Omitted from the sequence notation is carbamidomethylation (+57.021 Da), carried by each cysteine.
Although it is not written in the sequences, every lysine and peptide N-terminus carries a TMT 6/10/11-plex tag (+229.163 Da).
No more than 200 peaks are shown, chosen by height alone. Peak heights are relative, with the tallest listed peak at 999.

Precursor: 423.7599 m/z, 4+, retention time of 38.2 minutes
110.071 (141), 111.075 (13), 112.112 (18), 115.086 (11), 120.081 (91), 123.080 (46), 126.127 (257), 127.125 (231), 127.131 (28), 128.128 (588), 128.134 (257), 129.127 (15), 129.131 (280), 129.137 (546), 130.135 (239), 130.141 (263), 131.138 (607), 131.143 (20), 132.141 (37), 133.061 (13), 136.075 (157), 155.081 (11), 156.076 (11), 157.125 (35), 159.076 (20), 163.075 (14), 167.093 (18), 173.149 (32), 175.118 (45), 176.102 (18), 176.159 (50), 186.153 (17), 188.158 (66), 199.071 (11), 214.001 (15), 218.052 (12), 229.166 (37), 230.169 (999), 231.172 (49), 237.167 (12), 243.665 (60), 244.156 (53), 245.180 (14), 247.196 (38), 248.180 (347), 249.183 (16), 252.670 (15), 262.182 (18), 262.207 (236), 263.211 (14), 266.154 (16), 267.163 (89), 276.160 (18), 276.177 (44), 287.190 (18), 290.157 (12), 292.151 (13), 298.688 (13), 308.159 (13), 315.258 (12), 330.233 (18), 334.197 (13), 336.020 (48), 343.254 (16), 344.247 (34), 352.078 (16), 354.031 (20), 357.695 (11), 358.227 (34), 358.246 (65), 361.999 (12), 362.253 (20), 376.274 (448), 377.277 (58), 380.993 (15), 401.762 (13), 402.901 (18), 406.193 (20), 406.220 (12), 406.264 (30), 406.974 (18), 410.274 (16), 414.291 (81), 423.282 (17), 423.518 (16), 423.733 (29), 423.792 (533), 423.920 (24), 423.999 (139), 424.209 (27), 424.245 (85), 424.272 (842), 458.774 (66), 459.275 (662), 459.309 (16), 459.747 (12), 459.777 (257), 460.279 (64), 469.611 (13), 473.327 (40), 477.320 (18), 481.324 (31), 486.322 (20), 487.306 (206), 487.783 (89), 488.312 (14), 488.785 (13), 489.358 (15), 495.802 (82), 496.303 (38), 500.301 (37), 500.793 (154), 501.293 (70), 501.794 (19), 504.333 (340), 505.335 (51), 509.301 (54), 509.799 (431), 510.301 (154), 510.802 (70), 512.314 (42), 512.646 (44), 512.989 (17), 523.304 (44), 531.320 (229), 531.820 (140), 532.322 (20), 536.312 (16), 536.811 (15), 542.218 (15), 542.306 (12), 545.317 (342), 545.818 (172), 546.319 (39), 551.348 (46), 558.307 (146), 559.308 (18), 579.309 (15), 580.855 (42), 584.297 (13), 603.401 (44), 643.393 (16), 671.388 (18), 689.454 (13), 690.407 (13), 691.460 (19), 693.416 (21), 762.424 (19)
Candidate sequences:
#1 QKSDTAVQK [secure, 99%]
PTMs: only the fixed ones
Elemental formula: C65[13C]12H133N16[15N]3O22
Precursor error: -4.8 ppm
Share of listed intensity explained: 60%
Bond coverage: 8 of 8
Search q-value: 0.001
Measured neutral mass: 1691.010 Da
Peak labels:
| m/z | ion |
|---|---|
| 126.13 | tag reporter |
| 127.13 | tag reporter |
| 127.13 | tag reporter |
| 128.13 | tag reporter |
| 128.13 | tag reporter |
| 129.13 | tag reporter |
| 129.13 | tag reporter |
| 129.14 | tag reporter |
| 130.14 | tag reporter |
| 130.14 | tag reporter |
| 131.14 | tag reporter |
| 131.14 | tag reporter |
| 132.14 | tag reporter isotope |
| 230.17 | whole tag |
| 231.17 | whole tag isotope |
| 244.16 | y2-NH3^2+ |
| 252.67 | y2^2+ |
| 330.23 | a1 |
| 358.23 | b1 |
| 358.25 | b2^2+ |
| 376.27 | y1 |
| 377.28 | y1 isotope |
| 401.76 | b3^2+ |
| 459.28 | b4^2+ |
| 459.78 | b4^2+ isotope |
| 460.28 | b4^2+ 2nd isotope |
| 486.32 | y2-H2O |
| 487.31 | y2-NH3 |
| 488.31 | y2-NH3 isotope |
| 500.79 | b5-H2O^2+ |
| 501.29 | b5-H2O^2+ isotope |
| 501.79 | b5-H2O^2+ 2nd isotope |
| 504.33 | y2 |
| 505.34 | y2 isotope |
| 509.80 | b5^2+ |
| 510.30 | b5^2+ isotope |
| 510.80 | b5^2+ 2nd isotope |
| 536.31 | b6-H2O^2+ |
| 536.81 | b6-H2O^2+ isotope |
| 545.32 | b6^2+ |
| 545.82 | b6^2+ isotope |
| 546.32 | b6^2+ 2nd isotope |
| 603.40 | y3 |

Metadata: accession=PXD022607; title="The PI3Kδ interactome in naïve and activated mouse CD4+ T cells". Biological source: Mus musculus. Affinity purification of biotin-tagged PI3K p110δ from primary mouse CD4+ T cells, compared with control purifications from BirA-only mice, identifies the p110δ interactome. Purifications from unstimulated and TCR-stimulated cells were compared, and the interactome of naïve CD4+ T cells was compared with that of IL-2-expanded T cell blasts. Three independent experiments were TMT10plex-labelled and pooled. Sample conditions: material: CD4+ T cell blasts; extract: streptavidin affinity purification; mixed: p110δ-AviTag vs control pull-down, unstimulated vs TCR-stimulated. Protease for the digest: trypsin. The spectra come from Q Exactive Plus, and fragmentation was by HCD.